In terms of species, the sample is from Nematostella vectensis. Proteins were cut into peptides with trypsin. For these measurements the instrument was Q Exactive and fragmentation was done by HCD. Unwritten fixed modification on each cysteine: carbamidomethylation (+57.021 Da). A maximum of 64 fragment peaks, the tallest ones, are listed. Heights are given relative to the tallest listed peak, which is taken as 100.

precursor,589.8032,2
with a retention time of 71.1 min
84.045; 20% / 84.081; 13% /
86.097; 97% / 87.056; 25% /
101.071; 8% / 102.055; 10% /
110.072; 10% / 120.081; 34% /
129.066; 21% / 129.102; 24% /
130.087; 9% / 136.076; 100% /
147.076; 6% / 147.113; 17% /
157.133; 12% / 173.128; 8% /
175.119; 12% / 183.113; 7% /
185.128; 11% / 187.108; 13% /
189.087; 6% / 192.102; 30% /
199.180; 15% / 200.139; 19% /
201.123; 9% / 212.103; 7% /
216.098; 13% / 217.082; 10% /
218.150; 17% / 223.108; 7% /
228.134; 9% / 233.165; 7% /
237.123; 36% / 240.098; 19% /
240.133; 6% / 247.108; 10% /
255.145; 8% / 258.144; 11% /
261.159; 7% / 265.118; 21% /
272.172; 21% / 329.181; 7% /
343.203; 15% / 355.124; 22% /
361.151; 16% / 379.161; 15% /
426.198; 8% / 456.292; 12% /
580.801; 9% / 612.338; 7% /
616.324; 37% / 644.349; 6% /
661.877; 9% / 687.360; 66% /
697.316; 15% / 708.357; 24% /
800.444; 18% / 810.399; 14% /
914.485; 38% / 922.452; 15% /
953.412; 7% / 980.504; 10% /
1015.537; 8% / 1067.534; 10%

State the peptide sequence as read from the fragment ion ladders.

In neutral form, the 2+ precursor at m/z 589.8032 has a mass of 1177.592 Da.

y series from the C-terminal end, starting value H2O + H+ (19.018):
y1 175.119: +156.101 = R
y2 272.172: +97.053 = P
y4 456.292: +184.120 = possibly A + L/I (order not shown)
y5 616.324: +160.032 = C(+57.02)
y6 687.360: +71.036 = A
y7 800.444: +113.084 = L/I
y8 914.485: +114.041 = N
y9 1015.537: +101.052 = T
What remains between the final y ion and the whole peptide (MH+)? 163.06 = Y

The b ladder begins at 1.007 (a proton) and is read from the N-terminus:
b2 265.118: +264.111 = possibly T + Y (order not shown)
b3 379.161: +114.043 = N

Sequence with mass gaps: YTNLAC[184.120 Da]PR. Any L could be I.

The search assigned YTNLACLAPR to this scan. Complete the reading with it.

184.120 = LA (calculated 184.121)
Its calculated mass is 1177.591 Da, and the precursor gives 1177.592.

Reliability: firm, 99%
Fragment assignments:
175.119 y1
272.172 y2
456.292 y4
616.324 y5
687.360 y6
800.444 y7
914.485 y8
1015.537 y9
265.118 b2
379.161 b3
255.145 y2-NH3
247.108 b2-H2O
361.151 b3-H2O
237.123 a2
580.801 prec-H2O++
157.133 int. LA-CO
185.128 int. LA
200.139 int. NL-CO
216.098 int. TN
228.134 int. NL
329.181 int. TNL
86.097 L/I immonium
87.056 N immonium
136.076 Y immonium